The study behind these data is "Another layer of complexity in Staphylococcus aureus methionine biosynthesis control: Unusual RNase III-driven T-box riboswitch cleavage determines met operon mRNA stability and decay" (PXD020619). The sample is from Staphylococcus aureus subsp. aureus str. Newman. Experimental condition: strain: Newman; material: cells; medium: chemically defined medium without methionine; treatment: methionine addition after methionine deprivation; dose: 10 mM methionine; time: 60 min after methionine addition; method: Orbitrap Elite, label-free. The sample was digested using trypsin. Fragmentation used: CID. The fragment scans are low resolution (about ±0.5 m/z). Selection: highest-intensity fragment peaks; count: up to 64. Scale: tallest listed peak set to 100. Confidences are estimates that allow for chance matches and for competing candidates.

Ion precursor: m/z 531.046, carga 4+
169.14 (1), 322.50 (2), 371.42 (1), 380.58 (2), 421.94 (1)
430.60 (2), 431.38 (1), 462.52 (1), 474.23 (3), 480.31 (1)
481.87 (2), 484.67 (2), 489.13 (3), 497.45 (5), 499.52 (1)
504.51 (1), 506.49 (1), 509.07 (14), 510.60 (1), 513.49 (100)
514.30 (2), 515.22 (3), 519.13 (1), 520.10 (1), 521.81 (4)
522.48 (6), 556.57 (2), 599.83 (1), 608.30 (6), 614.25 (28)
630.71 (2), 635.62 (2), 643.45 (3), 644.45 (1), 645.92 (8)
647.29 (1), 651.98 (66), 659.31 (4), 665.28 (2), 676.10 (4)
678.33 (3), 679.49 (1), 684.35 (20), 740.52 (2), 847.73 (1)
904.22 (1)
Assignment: APIGRPSPM(+15.99)SPWGKPTLGKK
Confidence in the match: very strong, 99%
PTMs: oxidation on M9
Intensity explained: 42%
Protein: Large ribosomal subunit protein uL2 (rplB, A6QJ89)
Organism: Staphylococcus aureus
Residues whose order the peaks leave open: G4-S7, P8-S10, P11-G13, P15-K20
Peaks accounted for:
169.14 (1) [?], 322.50 (2) [?], 371.42 (1) [?], 380.58 (2) [?], 421.94 (1) [?]
430.60 (2) [?], 431.38 (1) [?], 462.52 (1) [?], 474.23 (3) [?], 480.31 (1) [?]
481.87 (2) [y13+++], 484.67 (2) [?], 489.13 (3) [?], 497.45 (5) [?], 499.52 (1) [?]
504.51 (1) [?], 506.49 (1) [?], 509.07 (14) [?], 510.60 (1) [?], 513.49 (100) [?]
514.30 (2) [?], 515.22 (3) [?], 519.13 (1) [?], 520.10 (1) [?], 521.81 (4) [?]
522.48 (6) [?], 556.57 (2) [y10++], 599.83 (1) [?], 608.30 (6) [?], 614.25 (28) [y17+++]
630.71 (2) [?], 635.62 (2) [?], 643.45 (3) [y6], 644.45 (1) [y6 13C], 645.92 (8) [y18-H2O+++]
647.29 (1) [?], 651.98 (66) [y18+++], 659.31 (4) [?], 665.28 (2) [?], 676.10 (4) [b13++]
678.33 (3) [?], 679.49 (1) [?], 684.35 (20) [y19+++], 740.52 (2) [?], 847.73 (1) [?]
904.22 (1) [?]